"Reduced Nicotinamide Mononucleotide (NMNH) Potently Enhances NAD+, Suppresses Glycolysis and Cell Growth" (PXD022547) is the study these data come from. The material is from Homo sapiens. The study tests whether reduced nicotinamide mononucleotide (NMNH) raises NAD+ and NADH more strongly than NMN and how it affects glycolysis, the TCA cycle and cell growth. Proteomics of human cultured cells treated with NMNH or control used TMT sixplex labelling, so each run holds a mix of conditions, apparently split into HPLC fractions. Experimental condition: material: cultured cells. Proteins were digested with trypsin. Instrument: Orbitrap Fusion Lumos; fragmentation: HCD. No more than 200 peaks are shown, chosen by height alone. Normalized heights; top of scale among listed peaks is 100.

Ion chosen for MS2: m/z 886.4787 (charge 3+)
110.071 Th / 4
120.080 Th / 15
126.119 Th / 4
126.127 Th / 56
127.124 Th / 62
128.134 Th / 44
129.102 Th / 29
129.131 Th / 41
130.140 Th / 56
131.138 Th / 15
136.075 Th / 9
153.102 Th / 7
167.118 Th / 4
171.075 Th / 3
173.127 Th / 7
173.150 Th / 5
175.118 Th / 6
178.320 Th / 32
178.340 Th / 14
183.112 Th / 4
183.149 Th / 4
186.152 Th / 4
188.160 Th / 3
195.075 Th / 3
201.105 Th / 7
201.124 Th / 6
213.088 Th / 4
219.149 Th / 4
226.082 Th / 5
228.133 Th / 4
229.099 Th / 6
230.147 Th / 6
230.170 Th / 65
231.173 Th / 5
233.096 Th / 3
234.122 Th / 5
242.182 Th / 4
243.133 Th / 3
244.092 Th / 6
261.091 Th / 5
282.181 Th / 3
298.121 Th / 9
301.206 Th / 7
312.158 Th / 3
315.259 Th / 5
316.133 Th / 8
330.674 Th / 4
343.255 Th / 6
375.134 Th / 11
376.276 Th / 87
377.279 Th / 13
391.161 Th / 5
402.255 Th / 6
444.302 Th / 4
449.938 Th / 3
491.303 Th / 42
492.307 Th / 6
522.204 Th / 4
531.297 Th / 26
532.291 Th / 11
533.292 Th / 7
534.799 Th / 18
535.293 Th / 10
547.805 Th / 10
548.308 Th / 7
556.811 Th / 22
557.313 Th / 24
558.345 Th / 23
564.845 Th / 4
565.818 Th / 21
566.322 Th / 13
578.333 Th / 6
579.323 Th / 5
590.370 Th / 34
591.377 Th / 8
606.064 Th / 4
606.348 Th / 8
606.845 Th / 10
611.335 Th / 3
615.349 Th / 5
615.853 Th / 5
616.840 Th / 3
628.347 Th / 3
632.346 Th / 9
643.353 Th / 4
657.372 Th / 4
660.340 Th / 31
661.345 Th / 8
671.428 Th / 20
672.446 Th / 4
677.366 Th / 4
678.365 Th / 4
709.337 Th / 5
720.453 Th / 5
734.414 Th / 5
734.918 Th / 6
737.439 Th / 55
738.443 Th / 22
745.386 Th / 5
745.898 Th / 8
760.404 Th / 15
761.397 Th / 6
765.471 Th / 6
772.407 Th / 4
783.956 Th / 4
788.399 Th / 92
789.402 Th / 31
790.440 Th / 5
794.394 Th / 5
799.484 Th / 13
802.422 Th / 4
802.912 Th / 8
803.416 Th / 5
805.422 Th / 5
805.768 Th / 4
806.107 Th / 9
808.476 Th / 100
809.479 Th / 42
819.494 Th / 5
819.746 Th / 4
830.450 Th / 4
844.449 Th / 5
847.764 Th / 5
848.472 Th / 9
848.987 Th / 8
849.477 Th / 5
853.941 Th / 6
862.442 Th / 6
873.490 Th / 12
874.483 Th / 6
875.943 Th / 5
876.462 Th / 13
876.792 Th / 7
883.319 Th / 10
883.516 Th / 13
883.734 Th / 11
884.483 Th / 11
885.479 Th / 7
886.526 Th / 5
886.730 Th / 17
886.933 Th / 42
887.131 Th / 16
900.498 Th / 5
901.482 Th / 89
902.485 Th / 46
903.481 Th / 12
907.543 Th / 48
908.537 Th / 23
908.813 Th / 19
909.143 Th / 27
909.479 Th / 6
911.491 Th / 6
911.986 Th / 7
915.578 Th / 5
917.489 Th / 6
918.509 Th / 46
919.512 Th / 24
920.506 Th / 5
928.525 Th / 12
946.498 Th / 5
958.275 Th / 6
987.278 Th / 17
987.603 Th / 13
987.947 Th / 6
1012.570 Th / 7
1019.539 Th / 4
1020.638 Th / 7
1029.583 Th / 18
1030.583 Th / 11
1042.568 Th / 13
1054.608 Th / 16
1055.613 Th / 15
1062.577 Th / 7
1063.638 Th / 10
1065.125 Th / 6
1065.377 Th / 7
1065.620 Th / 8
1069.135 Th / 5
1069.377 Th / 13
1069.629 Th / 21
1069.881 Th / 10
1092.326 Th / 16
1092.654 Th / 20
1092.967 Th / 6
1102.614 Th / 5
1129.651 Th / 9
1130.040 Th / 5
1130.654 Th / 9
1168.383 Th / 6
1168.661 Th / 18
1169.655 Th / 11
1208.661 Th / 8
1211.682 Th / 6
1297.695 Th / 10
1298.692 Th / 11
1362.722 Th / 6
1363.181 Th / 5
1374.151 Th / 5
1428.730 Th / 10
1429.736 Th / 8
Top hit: ATEEQLK(+229.16)TVMENFVAFVDK(+229.16)
Confidence in the match: 0.99
Lower-ranked matches: none
Mods: a TMT 6/10/11-plex tag on K7 and a TMT 6/10/11-plex tag on K19 | Monoisotopic mass: 2656.4188 Da | Precursor error: -1.7 ppm | Matched intensity: 41% | Bond coverage: 12 of 18 | Protein match: Albumin (ALB, P02769) | Protein's organism: Bos taurus | Precursor neutral mass: 2656.414 Da
Assignments: 808.476 y5, 376.276 y1, 230.170 intact tag, 127.124 reporter, 126.127 reporter, 130.140 reporter, 737.439 y4, 907.543 y6, 128.134 reporter, 809.479 y5 iso1, 491.303 y2, 129.131 reporter, 590.370 y3, 557.313 b8-H2O^2 iso1, 556.811 b8-H2O^2, 738.443 y4 iso1, 565.818 b8^2, 1029.583 b7, 1168.661 y8, 1054.608 y7, 120.080 immonium F, 131.138 reporter, 1055.613 y7 iso1, 566.322 b8^2 iso1, 377.279 y1 iso1, 1030.583 b7 iso1, 1169.655 y8 iso1, 1298.692 y9 iso1, 375.134 int MEN, 1297.695 y9, 606.845 b9-NH3^2, 1428.730 y10, 606.348 b9-H2O^2, 1429.736 y10 iso1, 591.377 y3 iso1, 1211.682 b9-H2O, 492.307 y2 iso1, 391.161 int ENF, 745.386 b11^2, 615.853 b9^2 iso1, 231.173 intact tag iso1, 615.349 b9^2, 875.943 b13^2, 522.204 int MENF, 802.422 b12^2, 126.119 reporter